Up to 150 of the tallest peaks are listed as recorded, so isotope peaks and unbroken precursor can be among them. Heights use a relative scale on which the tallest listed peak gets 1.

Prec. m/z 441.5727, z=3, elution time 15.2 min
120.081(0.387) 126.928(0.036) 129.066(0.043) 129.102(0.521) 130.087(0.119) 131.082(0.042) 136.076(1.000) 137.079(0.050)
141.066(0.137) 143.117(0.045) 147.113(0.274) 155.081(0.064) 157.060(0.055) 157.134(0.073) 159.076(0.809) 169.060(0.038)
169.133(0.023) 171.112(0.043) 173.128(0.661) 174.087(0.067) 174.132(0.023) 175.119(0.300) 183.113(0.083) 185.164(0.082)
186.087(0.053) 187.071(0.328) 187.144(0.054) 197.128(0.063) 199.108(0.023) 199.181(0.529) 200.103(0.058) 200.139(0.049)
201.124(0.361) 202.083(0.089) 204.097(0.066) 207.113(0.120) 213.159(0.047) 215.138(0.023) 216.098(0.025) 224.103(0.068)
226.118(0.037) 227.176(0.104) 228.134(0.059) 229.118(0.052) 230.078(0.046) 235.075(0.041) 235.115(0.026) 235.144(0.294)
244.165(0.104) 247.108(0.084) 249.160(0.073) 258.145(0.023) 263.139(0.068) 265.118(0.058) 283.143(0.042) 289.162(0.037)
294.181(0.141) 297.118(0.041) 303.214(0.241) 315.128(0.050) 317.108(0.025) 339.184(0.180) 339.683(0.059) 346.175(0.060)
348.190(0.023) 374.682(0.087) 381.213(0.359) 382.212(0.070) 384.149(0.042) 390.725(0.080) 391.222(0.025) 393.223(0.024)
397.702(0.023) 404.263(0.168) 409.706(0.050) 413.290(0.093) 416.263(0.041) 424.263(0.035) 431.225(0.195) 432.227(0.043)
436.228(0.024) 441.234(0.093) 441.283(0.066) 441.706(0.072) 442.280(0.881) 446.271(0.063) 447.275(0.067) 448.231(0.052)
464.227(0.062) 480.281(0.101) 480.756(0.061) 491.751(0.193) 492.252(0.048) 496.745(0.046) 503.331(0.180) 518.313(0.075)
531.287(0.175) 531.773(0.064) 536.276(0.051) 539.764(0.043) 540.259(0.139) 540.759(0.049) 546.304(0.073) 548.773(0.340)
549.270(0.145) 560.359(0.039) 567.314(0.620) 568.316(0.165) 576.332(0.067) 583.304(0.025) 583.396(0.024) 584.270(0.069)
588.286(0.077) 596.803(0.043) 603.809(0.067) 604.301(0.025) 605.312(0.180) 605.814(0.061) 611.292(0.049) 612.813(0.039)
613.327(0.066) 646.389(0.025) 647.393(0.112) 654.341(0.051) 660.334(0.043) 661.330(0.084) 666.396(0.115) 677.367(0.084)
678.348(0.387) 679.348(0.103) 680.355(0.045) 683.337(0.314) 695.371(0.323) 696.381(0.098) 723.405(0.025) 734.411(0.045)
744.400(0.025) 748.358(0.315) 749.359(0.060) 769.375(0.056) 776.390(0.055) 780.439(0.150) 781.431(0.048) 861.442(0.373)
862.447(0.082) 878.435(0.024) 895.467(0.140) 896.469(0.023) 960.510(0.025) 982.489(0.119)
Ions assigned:
m/z 175.12: y1+
m/z 303.21: y2+
m/z 404.26: y3+
m/z 503.33: y4+
m/z 666.40: y5+
m/z 780.44: y6+
m/z 390.73: y6++
m/z 895.47: y7+
m/z 448.23: y7++
m/z 982.49: y8+
m/z 491.75: y8++
m/z 548.77: y9++
m/z 605.31: y10++
m/z 227.18: b2+
m/z 878.44: y7-NH3+
m/z 539.76: y9-H2O++
m/z 540.26: y9-NH3++
m/z 596.80: y10-NH3++
m/z 199.18: a2+
m/z 317.11: internal NSD
m/z 136.08: immonium Y
m/z 137.08: immonium Y isotope
m/z 492.25: y8++ isotope
m/z 540.76: y9-NH3++ isotope
m/z 549.27: y9++ isotope
m/z 605.81: y10++ isotope
m/z 896.47: y7+ isotope
Suggested sequence: LLNSDNYVTKR 0.99
Error: -2.1 ppm
Matched intensity: 25%
Backbone bonds with an ion: 10 of 10
Precursor neutral mass: 1321.696 Da
Stretches of unproven order: none
Likely also present: DAQSVSFK, 2+, precursor 441.22. Ions: y1+ 147.11, b2+ 187.07, y2+ 294.18, b3+ 315.13, y3+ 381.21, y4+ 480.28, y5+ 567.31, y6+ 695.37

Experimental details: Protease: trypsin. Ion dissociation was performed by HCD.